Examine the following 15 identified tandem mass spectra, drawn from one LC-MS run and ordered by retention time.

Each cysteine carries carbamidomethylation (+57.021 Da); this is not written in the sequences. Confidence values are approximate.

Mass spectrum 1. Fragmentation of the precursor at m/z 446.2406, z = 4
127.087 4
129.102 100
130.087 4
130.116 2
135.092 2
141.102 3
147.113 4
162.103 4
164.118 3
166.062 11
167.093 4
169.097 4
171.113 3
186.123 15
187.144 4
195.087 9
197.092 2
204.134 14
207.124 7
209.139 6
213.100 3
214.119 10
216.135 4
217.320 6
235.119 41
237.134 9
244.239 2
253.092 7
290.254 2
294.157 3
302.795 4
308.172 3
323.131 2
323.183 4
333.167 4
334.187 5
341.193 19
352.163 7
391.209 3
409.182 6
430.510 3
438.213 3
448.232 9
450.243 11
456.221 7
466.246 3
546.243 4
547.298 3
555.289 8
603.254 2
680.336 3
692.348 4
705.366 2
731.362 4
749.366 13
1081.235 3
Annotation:
- 147.113: y(1) +K
- 204.134: y(2) +G
- 341.193: y(3) +H
- 456.221: y(4) +D
- 555.289: y(5) +V
- 692.348: y(6) +H
- 749.366: y(7) +G
- 216.135: b(2) +SK
- 450.243: b(4) +PH
- 129.102: y(1)-H2O
- 130.087: y(1)-NH3
- 186.123: y(2)-H2O
- 323.183: y(3)-H2O
- 438.213: y(4)-H2O
- 731.362: y(7)-H2O
- 294.157: int. GHV
- 308.172: int. IGH
- 334.187: int. PHV
- 352.163: int. HVD
- 409.182: int. GHVD
- 448.232: int. PHVN
- 547.298: int. PHVNV
Rank 1: SKPHVNVGTIGHVDHGK (99%)
Elemental formula: C77H124N26O23

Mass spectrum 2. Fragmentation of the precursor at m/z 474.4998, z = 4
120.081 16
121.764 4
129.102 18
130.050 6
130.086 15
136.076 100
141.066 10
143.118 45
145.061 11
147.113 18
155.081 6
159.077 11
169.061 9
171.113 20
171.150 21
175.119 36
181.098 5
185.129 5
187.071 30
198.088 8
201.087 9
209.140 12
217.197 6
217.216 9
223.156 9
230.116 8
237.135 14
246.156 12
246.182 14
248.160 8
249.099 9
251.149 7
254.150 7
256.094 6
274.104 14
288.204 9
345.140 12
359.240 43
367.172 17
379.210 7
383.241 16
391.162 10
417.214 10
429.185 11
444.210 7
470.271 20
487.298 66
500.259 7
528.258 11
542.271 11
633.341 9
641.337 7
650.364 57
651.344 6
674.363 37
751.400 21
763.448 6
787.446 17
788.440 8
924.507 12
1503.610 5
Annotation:
- 147.113: y(1) +K
- 246.182: y(2) +V
- 383.241: y(3) +H
- 674.363: y(6) +GAY
- 787.446: y(7) +I
- 924.507: y(8) +H
- 171.113: b(2) +VA
- 444.210: b(5) +SGE
- 129.102: y(1)-H2O
- 130.086: y(1)-NH3
- 143.118: a(2)
- 256.094: int. SGE-H2O
- 274.104: int. SGE
- 345.140: int. ASGE
- 367.172: int. TQH
- 379.210: int. QHI
- 429.185: int. GAYH
- 136.076: imm. Y
Rank 1: VASGEAGGITQHIGAYHVK (90%)
Elemental formula: C83H131N25O26

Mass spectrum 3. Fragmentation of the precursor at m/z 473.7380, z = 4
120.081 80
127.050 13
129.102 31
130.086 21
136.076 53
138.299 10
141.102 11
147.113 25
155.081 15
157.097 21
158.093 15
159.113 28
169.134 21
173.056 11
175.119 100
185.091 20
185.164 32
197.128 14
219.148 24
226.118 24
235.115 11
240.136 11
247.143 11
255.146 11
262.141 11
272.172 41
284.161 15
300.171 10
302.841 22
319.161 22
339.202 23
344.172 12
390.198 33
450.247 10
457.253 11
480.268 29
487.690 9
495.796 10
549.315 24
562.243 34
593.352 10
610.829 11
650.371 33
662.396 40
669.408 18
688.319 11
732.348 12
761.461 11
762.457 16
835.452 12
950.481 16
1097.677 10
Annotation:
- 147.113: y(1) +K
- 262.141: y(2) +D
- 319.161: y(3) +G
- 390.198: y(4) +A
- 562.243: y(6) +GD
- 732.348: y(8) +GL
- 688.319: b(6)
- 129.102: y(1)-H2O
- 130.086: y(1)-NH3
- 136.076: imm. Y
Rank 1: HLNEHGYIVPGLGDAGDK (90%)
Elemental formula: C83H126N24O27
Probable second peptide in the scan: QKPQLVFVDGQGIAHPR (4+, m/z 473.26): y(1) 175.119, y(2) 272.172, y(4) 480.268, y(5) 593.352, y(6) 650.371, y(8) 835.452, y(9) 950.481

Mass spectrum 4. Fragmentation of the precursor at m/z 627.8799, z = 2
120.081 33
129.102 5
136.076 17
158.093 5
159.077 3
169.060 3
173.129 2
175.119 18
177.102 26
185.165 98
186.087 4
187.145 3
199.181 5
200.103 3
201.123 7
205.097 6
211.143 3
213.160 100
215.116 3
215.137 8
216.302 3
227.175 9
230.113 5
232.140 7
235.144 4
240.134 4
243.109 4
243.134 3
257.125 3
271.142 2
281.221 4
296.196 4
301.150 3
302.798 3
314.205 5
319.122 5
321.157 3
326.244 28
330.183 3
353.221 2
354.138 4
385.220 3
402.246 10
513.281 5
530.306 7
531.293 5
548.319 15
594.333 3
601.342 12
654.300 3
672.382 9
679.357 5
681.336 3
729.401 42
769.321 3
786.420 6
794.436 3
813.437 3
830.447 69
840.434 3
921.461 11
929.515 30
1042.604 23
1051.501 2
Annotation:
- 175.119: y(1) +R
- 232.140: y(2) +G
- 402.246: y(4) +GI
- 530.306: y(5) +Q
- 601.342: y(6) +A
- 672.382: y(7) +A
- 729.401: y(8) +G
- 830.447: y(9) +T
- 929.515: y(10) +V
- 1042.604: y(11) +L
- 213.160: b(2) +VI
- 326.244: b(3) +L
- 158.093: y(1)-NH3
- 215.116: y(2)-NH3
- 385.220: y(4)-NH3
- 513.281: y(5)-NH3
- 185.165: a(2)
- 159.077: int. TG
- 173.129: int. VT-CO
- 186.087: int. QG
- 199.181: int. IL-CO
- 200.103: int. AQ
- 201.123: int. VT
- 227.175: int. IL
- 230.113: int. TGA
- 257.125: int. AQG
- 271.142: int. AAQ
- 296.196: int. LVT-H2O
- 301.150: int. TGAA
- 314.205: int. LVT
Rank 1: VILVTGAAQGIGR (99%)
Elemental formula: C55H99N17O16

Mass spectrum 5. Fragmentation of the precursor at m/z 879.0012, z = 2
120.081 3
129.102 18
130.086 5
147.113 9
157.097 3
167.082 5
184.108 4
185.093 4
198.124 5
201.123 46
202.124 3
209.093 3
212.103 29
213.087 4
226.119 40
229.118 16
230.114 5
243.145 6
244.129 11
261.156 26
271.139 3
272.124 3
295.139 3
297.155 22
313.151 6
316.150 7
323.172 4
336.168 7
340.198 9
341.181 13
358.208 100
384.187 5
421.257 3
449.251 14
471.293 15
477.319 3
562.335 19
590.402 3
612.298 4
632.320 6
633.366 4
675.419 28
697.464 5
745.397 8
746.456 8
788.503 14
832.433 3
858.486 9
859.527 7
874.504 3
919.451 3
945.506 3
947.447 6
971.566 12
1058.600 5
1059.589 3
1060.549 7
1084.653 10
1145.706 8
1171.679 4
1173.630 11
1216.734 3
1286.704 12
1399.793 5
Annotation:
- 147.113: y(1) +K
- 261.156: y(2) +N
- 358.208: y(3) +P
- 471.293: y(4) +I
- 697.464: y(6) +LI
- 1145.706: y(10)
- 1216.734: y(11) +A
- 229.118: b(2) +DI
- 316.150: b(3) +S
- 612.298: b(6) +PQA
- 947.447: b(9) +PTH
- 1060.549: b(10) +I
- 1173.630: b(11) +L
- 1286.704: b(12) +I
- 1399.793: b(13) +I
- 129.102: y(1)-H2O
- 130.086: y(1)-NH3
- 243.145: y(2)-H2O
- 244.129: y(2)-NH3
- 340.198: y(3)-H2O
- 341.181: y(3)-NH3
- 201.123: a(2)
- 157.097: int. SP-CO
- 167.082: int. SP-H2O
- 184.108: int. PN-CO
- 185.093: int. SP
- 198.124: int. PQ-CO
- 212.103: int. PN
- 226.119: int. PQ
- 295.139: int. SPQ-H2O
- 297.155: int. PQA
- 313.151: int. SPQ
- 336.168: int. PTH
- 384.187: int. SPQA
- 449.251: int. PTHI
- 477.319: int. HILI
- 562.335: int. PTHIL
- 675.419: int. PTHILI
- 202.124: a(2) M+1
Rank 1: DISPQAPTHILIIPNK (99%)
Elemental formula: C80H133N21O23

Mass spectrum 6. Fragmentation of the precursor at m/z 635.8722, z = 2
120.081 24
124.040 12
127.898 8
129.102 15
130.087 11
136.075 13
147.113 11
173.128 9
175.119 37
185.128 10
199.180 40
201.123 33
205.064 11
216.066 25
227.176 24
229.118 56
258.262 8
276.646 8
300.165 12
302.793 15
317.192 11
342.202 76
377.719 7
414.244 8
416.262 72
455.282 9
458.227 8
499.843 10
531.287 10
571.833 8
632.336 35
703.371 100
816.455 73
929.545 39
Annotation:
- 175.119: y(1) +R
- 317.192: y(3) +AA
- 416.262: y(4) +V
- 531.287: y(5) +D
- 632.336: y(6) +T
- 703.371: y(7) +A
- 816.455: y(8) +I
- 929.545: y(9) +L
- 229.118: b(2) +LD
- 342.202: b(3) +I
- 455.282: b(4) +L
- 300.165: y(3)-NH3
- 201.123: a(2)
- 185.128: int. IA
- 199.180: int. IL-CO
- 227.176: int. IL
Rank 1: LDILIATDVAAR (99%)
Elemental formula: C56H99N15O18

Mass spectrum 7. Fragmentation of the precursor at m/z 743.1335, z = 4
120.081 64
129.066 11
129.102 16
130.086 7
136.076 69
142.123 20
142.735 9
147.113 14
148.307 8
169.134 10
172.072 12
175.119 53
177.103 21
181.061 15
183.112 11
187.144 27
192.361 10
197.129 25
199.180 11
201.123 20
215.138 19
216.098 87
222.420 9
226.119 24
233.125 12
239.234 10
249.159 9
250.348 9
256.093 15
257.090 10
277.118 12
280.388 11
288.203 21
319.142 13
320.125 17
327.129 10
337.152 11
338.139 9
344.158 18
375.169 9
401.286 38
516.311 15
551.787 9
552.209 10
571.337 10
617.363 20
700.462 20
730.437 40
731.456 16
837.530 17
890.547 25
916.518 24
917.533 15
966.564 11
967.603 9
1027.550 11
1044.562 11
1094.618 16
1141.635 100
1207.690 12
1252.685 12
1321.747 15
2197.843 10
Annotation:
- 175.119: y(1) +R
- 288.203: y(2) +I
- 401.286: y(3) +L
- 700.462: y(6) +SVI
- 837.530: y(7) +H
- 966.564: y(8) +E
- 1094.618: y(9) +Q
- 1321.747: y(11) +NL
- 215.138: b(2) +LT
- 197.129: b(2)-H2O
- 187.144: a(2)
- 120.081: imm. F
- 136.076: imm. Y
Rank 1: LTNGFEVSSYIGGEGHNLQEHSVILIR (90%)
Elemental formula: C131H205N37O42

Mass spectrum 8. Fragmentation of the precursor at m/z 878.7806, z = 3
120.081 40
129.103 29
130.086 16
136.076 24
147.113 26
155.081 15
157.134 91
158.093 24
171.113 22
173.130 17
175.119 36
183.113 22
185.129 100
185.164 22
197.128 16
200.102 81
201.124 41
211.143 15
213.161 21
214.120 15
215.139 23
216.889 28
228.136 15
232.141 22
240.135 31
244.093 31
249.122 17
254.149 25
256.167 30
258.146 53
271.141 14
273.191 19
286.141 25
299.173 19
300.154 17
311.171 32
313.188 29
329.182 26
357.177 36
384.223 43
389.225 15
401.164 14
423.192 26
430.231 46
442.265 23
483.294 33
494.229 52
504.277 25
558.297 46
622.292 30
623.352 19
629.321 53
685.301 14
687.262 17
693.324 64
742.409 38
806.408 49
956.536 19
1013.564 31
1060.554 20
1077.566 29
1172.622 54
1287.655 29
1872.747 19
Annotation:
- 147.113: y(1) +K
- 423.192: y(3) +M[Oxidation]E
- 494.229: y(4) +A
- 622.292: y(5) +Q
- 693.324: y(6) +A
- 806.408: y(7) +I
- 1077.566: y(10) +GTL
- 185.129: b(2) +AI
- 256.167: b(3) +A
- 384.223: b(4) +Q
- 483.294: b(5) +V
- 129.103: y(1)-H2O
- 130.086: y(1)-NH3
- 258.146: y(2)-H2O
- 430.231: y(4)-CH4SO
- 742.409: y(7)-CH4SO
- 1013.564: y(10)-CH4SO
- 623.352: b(7)-H2O
- 157.134: a(2)
- 271.141: int. AQA
- 299.173: int. AQV
- 313.188: int. IAQ
Rank 1: AIAQVGTISANSDETVGTLIAQAM[Oxidation]EK (90%)
Elemental formula: C110H188N30O42S

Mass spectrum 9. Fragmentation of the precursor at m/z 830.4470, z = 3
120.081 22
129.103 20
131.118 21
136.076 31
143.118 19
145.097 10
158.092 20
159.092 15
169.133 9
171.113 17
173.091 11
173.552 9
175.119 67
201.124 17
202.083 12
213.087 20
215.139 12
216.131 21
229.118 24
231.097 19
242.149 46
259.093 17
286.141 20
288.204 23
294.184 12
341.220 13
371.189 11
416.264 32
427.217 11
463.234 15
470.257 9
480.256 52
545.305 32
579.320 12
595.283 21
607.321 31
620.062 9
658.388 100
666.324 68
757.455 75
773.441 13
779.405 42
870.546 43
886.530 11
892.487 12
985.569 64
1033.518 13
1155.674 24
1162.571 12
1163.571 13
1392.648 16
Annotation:
- 175.119: y(1) +R
- 288.204: y(2) +L
- 416.264: y(3) +Q
- 545.305: y(4) +E
- 658.388: y(5) +I
- 757.455: y(6) +V
- 870.546: y(7) +L
- 985.569: y(8) +D
- 1155.674: y(10) +GI
- 242.149: b(2) +LQ
- 341.220: b(3) +V
- 470.257: b(4) +E
- 607.321: b(5) +H
- 1033.518: b(9)
- 1162.571: b(10) +E
- 158.092: y(1)-NH3
- 143.118: int. GI-CO
- 145.097: int. TA-CO
- 171.113: int. GI
- 173.091: int. TA
- 201.124: int. VT
- 213.087: int. TE-H2O
- 229.118: int. VE
- 231.097: int. TE
- 259.093: int. EE
- 286.141: int. GID
- 427.217: int. PVTE
- 1163.571: b(10) M+1
Rank 1: LQVEHPVTEETAGIDLVIEQLR (99%)
Elemental formula: C109H181N29O37

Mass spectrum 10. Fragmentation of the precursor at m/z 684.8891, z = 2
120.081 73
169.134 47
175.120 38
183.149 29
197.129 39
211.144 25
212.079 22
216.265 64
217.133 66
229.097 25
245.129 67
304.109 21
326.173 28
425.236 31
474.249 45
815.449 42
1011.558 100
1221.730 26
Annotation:
- 175.120: y(1) +R
- 474.249: y(4) +PMA
- 815.449: y(7) +EVI
- 1011.558: y(9) +PV
- 245.129: b(2) +FP
- 217.133: a(2)
- 169.134: int. PV-CO
- 183.149: int. PL-CO
- 197.129: int. PV
- 211.144: int. PL
- 326.173: int. PVE
- 120.081: imm. F
Rank 1: FPLPVEVIPMAR (90%)
Elemental formula: C65H105N15O15S

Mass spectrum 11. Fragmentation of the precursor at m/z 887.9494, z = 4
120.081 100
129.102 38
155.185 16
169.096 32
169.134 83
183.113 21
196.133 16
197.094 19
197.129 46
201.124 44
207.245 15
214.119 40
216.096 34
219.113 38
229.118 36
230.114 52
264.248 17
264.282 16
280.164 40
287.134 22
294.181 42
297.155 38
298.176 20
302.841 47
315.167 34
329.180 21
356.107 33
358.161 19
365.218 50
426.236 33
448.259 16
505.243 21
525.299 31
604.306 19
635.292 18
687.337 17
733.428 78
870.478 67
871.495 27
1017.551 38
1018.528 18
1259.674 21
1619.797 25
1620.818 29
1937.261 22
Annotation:
- 294.181: y(2) +FK
- 365.218: y(3) +A
- 183.113: y(3)^2
- 733.428: y(7)
- 870.478: y(8) +H
- 1017.551: y(9) +F
- 1259.674: y(11) +EL
- 214.119: b(2) +VN
- 315.167: b(3) +T
- 604.306: b(6) +AFA
- 129.102: y(1)-H2O
- 197.094: b(2)-NH3
- 297.155: b(3)-H2O
- 280.164: int. PVT-H2O
- 287.134: int. NTA
- 298.176: int. PVT
- 329.180: int. VTQ
- 358.161: int. VEE
- 426.236: int. PVTQ
- 525.299: int. PVTQV
- 120.081: imm. F
Rank 1: VNTAFAFPAPVTQVEEDISCLELFHGPTLAFK (90%)
Elemental formula: C164H246N38O48S

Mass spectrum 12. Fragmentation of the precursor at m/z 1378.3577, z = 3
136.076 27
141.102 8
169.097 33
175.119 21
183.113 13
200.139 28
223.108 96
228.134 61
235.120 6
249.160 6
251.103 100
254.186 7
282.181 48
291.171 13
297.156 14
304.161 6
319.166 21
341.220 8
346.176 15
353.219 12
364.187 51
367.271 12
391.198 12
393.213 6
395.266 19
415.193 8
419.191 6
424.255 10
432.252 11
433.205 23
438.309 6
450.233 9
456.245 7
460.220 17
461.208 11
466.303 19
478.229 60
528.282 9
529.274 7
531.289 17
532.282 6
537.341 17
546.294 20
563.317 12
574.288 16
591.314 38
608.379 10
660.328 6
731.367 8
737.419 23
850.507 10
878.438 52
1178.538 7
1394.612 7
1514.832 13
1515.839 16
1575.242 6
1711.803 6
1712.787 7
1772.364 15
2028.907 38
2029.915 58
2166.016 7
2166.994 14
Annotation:
- 175.119: y(1) +R
- 304.161: y(2) +E
- 531.289: y(4) +QV
- 660.328: y(5) +E
- 731.367: y(6) +A
- 878.438: y(7) +F
- 1178.538: y(10) +NAD
- 1394.612: y(12) +SE
- 1711.803: y(15) +GFL
- 2028.907: y(18) +PGY
- 251.103: b(2) +SY
- 364.187: b(3) +L
- 478.229: b(4) +N
- 591.314: b(5) +I
- 346.176: b(3)-H2O
- 460.220: b(4)-H2O
- 461.208: b(4)-NH3
- 574.288: b(5)-NH3
- 223.108: a(2)
- 450.233: a(4)
- 563.317: a(5)
- 141.102: int. PA-CO
- 169.097: int. PA
- 200.139: int. LN-CO
- 228.134: int. LN
- 235.120: int. HP
- 282.181: int. IPA
- 341.220: int. LNI
- 391.198: int. YLN
- 395.266: int. IPAI
- 466.303: int. PAIIA
- 537.341: int. PAIIAA
- 136.076: imm. Y
- 2029.915: y(18) M+1
Rank 1: SYLNIPAIIAAAEISGAQAIHPGYGFLSENADFAEQVER (90%)
Elemental formula: C186H282N48O59

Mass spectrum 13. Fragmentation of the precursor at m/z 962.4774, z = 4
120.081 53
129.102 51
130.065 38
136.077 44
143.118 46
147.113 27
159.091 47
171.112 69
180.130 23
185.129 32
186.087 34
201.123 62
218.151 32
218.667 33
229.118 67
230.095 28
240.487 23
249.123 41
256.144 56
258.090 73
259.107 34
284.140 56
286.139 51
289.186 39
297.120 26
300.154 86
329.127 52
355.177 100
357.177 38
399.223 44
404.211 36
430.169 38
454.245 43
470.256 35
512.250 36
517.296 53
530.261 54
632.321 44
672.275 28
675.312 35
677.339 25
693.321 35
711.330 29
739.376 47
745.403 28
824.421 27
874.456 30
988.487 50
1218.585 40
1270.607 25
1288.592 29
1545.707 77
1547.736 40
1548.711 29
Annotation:
- 147.113: y(1) +K
- 218.151: y(2) +A
- 289.186: y(3) +A
- 404.211: y(4) +D
- 517.296: y(5) +L
- 632.321: y(6) +D
- 745.403: y(7) +L
- 874.456: y(8) +E
- 988.487: y(9) +N
- 1545.707: y(14)
- 711.330: b(6)
- 824.421: b(7) +L
- 129.102: y(1)-H2O
- 201.123: y(2)-NH3
- 1270.607: y(12)-H2O
- 259.107: b(2)-H2O
- 530.261: b(5)-H2O
- 693.321: b(6)-H2O
- 249.123: a(2)
- 286.139: int. AVD
- 300.154: int. LEG
- 329.127: int. PCA
- 355.177: int. PWA
- 357.177: int. NEL
- 399.223: int. AVDI
- 454.245: int. PWAV
- 672.275: int. PCATQN
- 120.081: imm. F
- 136.077: imm. Y
- 159.091: imm. W
Rank 1: EFGLTYLEGQQPWAVAVDIALPCATQNELDLDAAK (90%)
Elemental formula: C172H264N42O56S

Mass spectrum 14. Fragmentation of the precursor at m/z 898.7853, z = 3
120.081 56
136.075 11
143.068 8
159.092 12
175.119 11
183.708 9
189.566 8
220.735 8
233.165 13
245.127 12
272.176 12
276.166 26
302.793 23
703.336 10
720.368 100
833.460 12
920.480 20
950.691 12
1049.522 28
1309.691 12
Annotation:
- 175.119: y(1) +R
- 276.166: y(2) +T
- 720.368: y(6)
- 833.460: y(7) +I
- 920.480: y(8) +S
- 1049.522: y(9) +E
- 1309.691: y(11) +FI
- 703.336: y(6)-NH3
- 272.176: a(2)
- 245.127: int. PF
- 120.081: imm. F
- 159.092: imm. W
Rank 1: WLSDANSQLDAIAFIESIPFAETR (90%)
Elemental formula: C122H184N30O39

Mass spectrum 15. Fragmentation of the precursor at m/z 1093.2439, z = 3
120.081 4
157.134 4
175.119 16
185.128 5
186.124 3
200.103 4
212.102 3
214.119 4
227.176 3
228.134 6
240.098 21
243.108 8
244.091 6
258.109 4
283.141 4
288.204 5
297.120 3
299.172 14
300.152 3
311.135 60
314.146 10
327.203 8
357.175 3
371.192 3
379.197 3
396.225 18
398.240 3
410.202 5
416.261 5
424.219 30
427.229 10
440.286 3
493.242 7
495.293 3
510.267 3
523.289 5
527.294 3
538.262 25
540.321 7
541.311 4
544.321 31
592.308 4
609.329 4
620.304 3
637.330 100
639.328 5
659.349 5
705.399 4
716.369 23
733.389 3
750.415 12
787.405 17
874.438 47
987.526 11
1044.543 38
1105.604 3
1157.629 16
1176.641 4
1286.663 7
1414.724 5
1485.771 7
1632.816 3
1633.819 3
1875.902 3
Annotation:
- 175.119: y(1) +R
- 288.204: y(2) +I
- 416.261: y(3) +Q
- 544.321: y(4) +Q
- 659.349: y(5) +D
- 716.369: y(6) +G
- 787.405: y(7) +A
- 874.438: y(8) +S
- 987.526: y(9) +I
- 1044.543: y(10) +G
- 1157.629: y(11) +L
- 1286.663: y(12) +E
- 1414.724: y(13) +Q
- 1485.771: y(14) +A
- 240.098: b(2) +[Gln->pyro-Glu]-QQ
- 311.135: b(3) +A
- 424.219: b(4) +L
- 538.262: b(5) +N
- 637.330: b(6) +V
- 750.415: b(7) +L
- 1105.604: b(10) +INQ
- 1176.641: b(11) +A
- 527.294: y(4)-NH3
- 620.304: b(6)-NH3
- 733.389: b(7)-NH3
- 212.102: a(2)
- 283.141: a(3)
- 396.225: a(4)
- 510.267: a(5)
- 157.134: int. AL-CO
- 185.128: int. AL
- 186.124: int. NV-CO
- 200.103: int. QA
- 214.119: int. NV
- 227.176: int. LI
- 228.134: int. LN
- 243.108: int. NQ
- 244.091: int. DQ
- 258.109: int. QE
- 299.172: int. ALN
- 314.146: int. NQA
- 327.203: int. LNV
- 357.175: int. LDQ
- 371.192: int. QEL
- 398.240: int. ALNV
- 427.229: int. QALN
- 440.286: int. LNVL
- 120.081: imm. F
Rank 1: [Gln->pyro-Glu]-QQALNVLINQALLDQFAQELGISAGDQQIR (99%)
Elemental formula: C143H233N41O47

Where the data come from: The study covers Candida albicans and Proteus mirabilis HI4320. Sample details: strain: HI4320; medium: KBM cell culture medium; treatment: none (unconditioned medium); time: 5 h. The sample was digested using trypsin. What were the spectra measured on? Q Exactive HF.